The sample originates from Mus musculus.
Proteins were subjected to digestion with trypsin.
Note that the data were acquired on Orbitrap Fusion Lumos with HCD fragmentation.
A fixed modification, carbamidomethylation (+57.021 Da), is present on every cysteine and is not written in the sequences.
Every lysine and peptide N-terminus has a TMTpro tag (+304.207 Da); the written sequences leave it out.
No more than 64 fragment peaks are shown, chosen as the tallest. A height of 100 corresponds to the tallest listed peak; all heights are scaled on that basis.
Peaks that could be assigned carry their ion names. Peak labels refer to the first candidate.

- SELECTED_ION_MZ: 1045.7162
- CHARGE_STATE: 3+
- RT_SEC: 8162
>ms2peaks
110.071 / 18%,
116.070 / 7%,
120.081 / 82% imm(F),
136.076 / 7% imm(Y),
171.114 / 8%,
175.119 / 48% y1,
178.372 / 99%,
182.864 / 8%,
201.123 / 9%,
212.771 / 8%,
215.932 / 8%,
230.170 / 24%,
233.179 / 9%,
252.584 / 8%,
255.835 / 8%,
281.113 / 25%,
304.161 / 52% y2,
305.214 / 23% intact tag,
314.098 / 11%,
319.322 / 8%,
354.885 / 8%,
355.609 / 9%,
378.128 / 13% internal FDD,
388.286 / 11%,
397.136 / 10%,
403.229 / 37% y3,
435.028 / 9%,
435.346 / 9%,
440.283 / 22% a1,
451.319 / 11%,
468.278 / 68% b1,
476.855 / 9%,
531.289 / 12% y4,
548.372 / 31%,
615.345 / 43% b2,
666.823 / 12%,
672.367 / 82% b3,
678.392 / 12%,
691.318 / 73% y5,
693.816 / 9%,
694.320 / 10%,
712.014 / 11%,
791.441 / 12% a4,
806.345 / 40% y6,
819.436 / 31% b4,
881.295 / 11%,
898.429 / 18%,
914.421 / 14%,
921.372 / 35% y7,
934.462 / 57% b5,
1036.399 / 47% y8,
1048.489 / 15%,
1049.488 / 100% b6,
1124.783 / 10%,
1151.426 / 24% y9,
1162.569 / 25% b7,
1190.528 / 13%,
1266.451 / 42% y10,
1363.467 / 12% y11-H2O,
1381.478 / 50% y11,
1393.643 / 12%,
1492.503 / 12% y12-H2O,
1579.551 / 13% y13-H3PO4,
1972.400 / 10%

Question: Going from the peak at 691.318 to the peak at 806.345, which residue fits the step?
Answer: Measured gap 115.027 versus residue mass 115.027: a match to aspartate (D).

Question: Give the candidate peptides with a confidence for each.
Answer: YFGFDDLS(ph)ES(ph)EDDDDDDCQVER (almost certain)

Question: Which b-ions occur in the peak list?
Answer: b1, b2, b3, b4, b5, b6 and b7.